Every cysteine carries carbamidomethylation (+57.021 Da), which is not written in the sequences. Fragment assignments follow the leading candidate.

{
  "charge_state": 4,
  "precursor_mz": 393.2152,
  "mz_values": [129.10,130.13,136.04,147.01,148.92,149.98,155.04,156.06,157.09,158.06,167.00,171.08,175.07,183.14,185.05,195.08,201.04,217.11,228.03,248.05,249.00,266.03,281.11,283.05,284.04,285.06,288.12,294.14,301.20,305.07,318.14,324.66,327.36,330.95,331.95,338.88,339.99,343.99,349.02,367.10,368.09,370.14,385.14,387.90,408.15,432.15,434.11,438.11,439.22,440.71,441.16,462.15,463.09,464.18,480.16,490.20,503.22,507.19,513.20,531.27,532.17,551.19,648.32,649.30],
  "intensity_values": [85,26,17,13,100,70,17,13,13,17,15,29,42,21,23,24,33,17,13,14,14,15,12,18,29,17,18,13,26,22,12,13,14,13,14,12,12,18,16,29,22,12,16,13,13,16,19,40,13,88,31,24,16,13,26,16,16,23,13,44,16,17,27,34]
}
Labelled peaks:
y1 +K: 147.01
y3 +GP: 301.20
y4 +H: 438.11
y5 +I: 551.19
y6 +P: 648.32
b2 +HQ: 266.03
b3 +T: 367.10
b4 +I: 480.16
y1-H2O: 129.10
b2-H2O: 248.05
b4-H2O or b8++: 462.15
y4 isotope: 439.22
Top hit: HQTIVVEDPIHGPK, firm
Mods: none | Monoisotopic mass: 1568.8311 Da | Mass error: +0.4 ppm | Share of listed intensity explained: 22% | Backbone bonds with an ion: 8 of 13 | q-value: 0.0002 | Protein: Adenylosuccinate synthetase (purA, Q10ZD0) | Taxon: Trichodesmium erythraeum

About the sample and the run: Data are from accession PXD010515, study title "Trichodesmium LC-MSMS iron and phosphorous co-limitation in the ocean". This sample is of Trichodesmium erythraeum IMS101 origin. Sample details: strain: IMS101. Proteins were subjected to digestion with trypsin. Data acquired on Orbitrap Fusion. Fragment m/z values are accurate only to about 0.5.